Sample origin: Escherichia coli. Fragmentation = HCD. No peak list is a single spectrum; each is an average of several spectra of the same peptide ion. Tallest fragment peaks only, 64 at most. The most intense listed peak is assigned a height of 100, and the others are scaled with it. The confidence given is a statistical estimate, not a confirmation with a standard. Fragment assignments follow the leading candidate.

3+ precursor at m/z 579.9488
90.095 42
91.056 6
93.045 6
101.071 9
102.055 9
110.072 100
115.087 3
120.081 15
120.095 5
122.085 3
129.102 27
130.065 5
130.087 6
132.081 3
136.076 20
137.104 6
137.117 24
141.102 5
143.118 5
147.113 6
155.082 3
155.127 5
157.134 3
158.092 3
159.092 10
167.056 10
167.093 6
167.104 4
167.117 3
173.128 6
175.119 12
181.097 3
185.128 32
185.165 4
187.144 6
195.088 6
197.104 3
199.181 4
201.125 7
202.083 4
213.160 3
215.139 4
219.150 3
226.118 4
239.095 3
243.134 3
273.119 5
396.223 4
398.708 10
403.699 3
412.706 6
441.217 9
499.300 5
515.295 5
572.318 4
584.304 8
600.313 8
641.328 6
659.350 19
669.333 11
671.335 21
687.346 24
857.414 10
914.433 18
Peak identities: 185.128 -> y1 +R(+10), 584.304 -> y6, 671.335 -> y7 +S, 857.414 -> y8 +W, 914.433 -> y9 +G, 396.223 -> b4, 600.313 -> b6 +FG, 687.346 -> b7 +S, 412.706 -> b8++ +H, 441.217 -> b9++ +G, 167.117 -> y1-H2O, 669.333 -> b7-H2O, 403.699 -> b8-H2O++, 572.318 -> a6, 659.350 -> a7, 167.093 -> HG-CO internal, 195.088 -> HG internal, 202.083 -> SGG internal, 273.119 -> SGGA internal, 110.072 -> imm(H), 120.081 -> imm(F), 159.092 -> imm(W)
ID: R(+10)ASAFGSHGWSGGAVDR(+10) (firm)
Modifications: a heavy SILAC label on R1 and a heavy SILAC label on R17
Monoisotopic mass: 1736.8246 Da
Explained intensity: 51%
Backbone bonds with an ion: 8 of 16
Taxon: Escherichia coli
Residues the ladder does not order: R1-A4, F5-G6, G12-D16